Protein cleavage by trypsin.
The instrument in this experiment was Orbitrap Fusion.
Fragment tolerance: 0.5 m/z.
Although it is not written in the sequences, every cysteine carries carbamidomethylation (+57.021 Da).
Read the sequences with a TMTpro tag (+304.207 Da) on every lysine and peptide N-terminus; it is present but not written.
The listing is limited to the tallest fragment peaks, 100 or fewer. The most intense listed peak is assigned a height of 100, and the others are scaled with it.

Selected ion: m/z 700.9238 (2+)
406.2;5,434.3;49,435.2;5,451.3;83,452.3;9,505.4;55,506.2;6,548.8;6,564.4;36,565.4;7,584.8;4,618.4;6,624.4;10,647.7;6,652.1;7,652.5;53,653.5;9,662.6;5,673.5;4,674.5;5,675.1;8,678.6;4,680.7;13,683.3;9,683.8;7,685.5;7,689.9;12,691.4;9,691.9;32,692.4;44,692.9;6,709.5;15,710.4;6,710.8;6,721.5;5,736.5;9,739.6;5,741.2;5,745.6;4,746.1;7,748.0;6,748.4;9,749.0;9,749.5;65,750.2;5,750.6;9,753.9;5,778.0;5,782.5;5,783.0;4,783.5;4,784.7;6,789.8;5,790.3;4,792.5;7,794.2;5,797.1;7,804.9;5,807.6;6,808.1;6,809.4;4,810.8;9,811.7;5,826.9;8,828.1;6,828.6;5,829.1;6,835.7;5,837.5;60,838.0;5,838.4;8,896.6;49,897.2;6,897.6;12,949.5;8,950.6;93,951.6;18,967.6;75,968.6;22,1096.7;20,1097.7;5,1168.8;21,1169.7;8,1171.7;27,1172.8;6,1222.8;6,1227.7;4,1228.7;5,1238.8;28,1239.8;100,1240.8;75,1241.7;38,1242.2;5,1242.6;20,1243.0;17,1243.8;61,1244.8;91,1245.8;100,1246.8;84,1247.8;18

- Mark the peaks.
  451.3 -> y1 | 564.4 -> y2 | 749.5 -> y4 | 896.6 -> y5 | 967.6 -> y6 | 434.3 -> b1 | 505.4 -> b2 | 652.5 -> b3 | 709.5 -> b4 | 837.5 -> b5 | 950.6 -> b6 | 674.5 -> y3-H2O | 691.4 -> b4-H2O | 624.4 -> a3 | 691.9 -> precursor-H2O++ | 435.2 -> b1 13C | 452.3 -> y1 13C | 506.2 -> b2 13C | 565.4 -> y2 13C | 653.5 -> b3 13C | 710.4 -> b4 13C | 951.6 -> b6 13C | 968.6 -> y6 13C

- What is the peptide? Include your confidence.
  EAFGQIK
Probability correct: 0.99

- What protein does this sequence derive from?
  Dipeptidyl peptidase 2 (DPP7, A0A5F7ZIN4), residues 222 to 228.